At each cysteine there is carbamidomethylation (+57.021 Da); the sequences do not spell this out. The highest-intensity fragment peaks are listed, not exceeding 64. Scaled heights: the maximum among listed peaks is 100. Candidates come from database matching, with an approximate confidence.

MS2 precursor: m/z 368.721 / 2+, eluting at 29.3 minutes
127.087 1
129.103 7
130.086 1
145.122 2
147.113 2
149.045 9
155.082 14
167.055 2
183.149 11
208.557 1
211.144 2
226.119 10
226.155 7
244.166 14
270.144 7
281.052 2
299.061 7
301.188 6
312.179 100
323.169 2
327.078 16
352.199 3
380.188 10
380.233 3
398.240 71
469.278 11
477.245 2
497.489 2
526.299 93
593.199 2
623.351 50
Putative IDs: {"LPGAPGPK": "99%"}
Modifications: none; Formula: C34H57N9O9; Calculated monoisotopic mass: 735.4279 Da; Matched intensity: 86%; Backbone bonds with an ion: 7 of 7
Labelled peaks: 312.179 (y7++), 526.299 (y6), 398.240 (y4), 623.351 (y7), 155.082 (internal PG), 244.166 (y2), 469.278 (y5), 183.149 (a2), 226.119 (internal PGA), 129.103 (y1-H2O), 226.155 (y2-H2O), 301.188 (y3), 211.144 (b2), 477.245 (internal PGAPGP), 147.113 (y1), 127.087 (internal PG-CO), 130.086 (y1-NH3)

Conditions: In terms of species, the sample is from Homo sapiens. Fragmentation technique: HCD.